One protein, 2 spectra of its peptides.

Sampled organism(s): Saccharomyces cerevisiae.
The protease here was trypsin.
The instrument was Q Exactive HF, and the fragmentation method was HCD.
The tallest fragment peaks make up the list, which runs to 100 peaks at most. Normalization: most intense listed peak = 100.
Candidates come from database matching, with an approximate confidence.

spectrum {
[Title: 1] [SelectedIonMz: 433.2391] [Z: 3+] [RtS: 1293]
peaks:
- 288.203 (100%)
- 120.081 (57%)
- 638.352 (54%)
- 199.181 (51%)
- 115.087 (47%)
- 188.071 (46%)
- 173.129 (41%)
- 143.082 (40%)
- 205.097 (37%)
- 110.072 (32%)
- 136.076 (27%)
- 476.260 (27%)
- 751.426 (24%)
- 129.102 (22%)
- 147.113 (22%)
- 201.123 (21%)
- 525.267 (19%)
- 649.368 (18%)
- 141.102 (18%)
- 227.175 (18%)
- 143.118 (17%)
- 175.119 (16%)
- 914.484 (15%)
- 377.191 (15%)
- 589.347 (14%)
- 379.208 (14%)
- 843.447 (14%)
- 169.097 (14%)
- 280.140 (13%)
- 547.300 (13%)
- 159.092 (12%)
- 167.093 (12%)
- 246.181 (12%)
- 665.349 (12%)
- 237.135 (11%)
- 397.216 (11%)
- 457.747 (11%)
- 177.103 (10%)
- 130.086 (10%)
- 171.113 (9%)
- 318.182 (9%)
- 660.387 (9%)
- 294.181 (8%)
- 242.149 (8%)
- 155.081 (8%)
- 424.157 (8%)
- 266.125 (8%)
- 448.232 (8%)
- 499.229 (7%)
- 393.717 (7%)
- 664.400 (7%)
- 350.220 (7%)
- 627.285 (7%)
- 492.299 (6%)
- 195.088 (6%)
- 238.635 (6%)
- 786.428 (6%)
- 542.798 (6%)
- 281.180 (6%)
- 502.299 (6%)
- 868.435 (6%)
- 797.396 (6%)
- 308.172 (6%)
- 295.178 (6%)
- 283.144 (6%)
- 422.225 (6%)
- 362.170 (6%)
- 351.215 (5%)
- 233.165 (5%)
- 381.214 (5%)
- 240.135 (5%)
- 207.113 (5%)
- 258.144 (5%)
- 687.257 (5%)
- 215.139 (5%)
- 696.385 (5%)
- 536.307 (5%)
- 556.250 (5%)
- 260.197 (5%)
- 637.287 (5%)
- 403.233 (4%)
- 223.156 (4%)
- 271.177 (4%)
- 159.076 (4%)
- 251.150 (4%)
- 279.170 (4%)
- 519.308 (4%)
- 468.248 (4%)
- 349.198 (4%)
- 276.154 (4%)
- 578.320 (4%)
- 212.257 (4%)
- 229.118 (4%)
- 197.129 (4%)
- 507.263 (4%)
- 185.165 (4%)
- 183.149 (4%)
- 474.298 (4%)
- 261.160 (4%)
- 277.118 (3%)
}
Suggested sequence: AAAGIAGHFVDIR [very strong, 99%]
Peak assignments: 288.203 is y2; 120.081 is immonium F; 115.087 is a2; 143.082 is b2; 110.072 is immonium H; 649.368 is y5; 175.119 is y1; 914.484 is y8; 379.208 is int(IAGH); 843.447 is y7; 457.747 is y8^2; 242.149 is int(AGI); 266.125 is int(AGH); 499.229 is int(HFVD); 393.717 is y6^2; 786.428 is y6; 542.798 is y10^2; 502.299 is y4; 422.225 is y7^2; 362.170 is int(FVD); 403.233 is y3; 271.177 is y2-17; 578.320 is y11^2

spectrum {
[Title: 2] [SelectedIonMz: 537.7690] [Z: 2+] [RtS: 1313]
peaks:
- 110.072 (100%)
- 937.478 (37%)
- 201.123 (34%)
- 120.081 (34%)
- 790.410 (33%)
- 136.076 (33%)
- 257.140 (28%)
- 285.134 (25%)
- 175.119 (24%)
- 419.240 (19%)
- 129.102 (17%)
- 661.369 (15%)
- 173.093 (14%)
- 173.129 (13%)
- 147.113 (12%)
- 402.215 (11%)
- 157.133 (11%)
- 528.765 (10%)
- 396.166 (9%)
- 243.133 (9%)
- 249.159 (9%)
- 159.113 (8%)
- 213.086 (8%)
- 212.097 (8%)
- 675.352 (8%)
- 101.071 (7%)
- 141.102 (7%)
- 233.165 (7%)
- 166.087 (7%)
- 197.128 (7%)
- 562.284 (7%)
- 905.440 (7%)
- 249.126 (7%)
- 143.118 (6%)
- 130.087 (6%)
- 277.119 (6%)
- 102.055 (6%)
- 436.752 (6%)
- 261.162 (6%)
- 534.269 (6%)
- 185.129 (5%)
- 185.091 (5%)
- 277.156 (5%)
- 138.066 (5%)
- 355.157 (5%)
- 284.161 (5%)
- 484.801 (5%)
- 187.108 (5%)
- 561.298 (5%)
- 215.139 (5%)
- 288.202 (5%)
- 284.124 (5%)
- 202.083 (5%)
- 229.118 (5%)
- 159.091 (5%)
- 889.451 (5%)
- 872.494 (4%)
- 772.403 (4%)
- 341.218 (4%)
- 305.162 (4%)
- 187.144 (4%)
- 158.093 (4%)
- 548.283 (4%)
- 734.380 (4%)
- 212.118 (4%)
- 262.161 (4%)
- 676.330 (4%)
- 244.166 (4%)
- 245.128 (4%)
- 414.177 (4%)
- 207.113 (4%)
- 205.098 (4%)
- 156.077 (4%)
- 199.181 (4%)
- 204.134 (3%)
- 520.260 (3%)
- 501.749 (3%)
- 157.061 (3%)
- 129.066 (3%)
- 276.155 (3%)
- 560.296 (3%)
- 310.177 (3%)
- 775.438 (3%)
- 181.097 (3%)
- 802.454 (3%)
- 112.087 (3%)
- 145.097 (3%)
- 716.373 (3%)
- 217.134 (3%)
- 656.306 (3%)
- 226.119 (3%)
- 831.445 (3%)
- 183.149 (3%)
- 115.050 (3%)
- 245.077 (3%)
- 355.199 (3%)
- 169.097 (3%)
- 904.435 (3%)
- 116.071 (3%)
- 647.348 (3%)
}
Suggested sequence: HFEIEPFR [strong, 90%]
Peak assignments: 110.072 is immonium H; 937.478 is y7; 120.081 is immonium F; 790.410 is y6; 257.140 is a2; 285.134 is b2; 175.119 is y1; 419.240 is y3; 661.369 is y5; 402.215 is y3-17; 528.765 is prec-18^2; 396.166 is b3-18; 243.133 is int(EI); 249.126 is int(FE-28); 277.119 is int(FE); 102.055 is immonium E; 215.139 is int(EI-28); 772.403 is y6-18; 305.162 is y2-17; 158.093 is y1-17; 548.283 is y4; 245.128 is int(PF); 414.177 is b3; 112.087 is immonium R-17; 217.134 is int(PF-28); 656.306 is b5

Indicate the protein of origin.
3-isopropylmalate dehydratase (LEU1, P07264).

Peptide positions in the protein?
AAAGIAGHFVDIR (465-477), HFEIEPFR (708-715).

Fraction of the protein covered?
3% of the protein: 21 of 779 residues.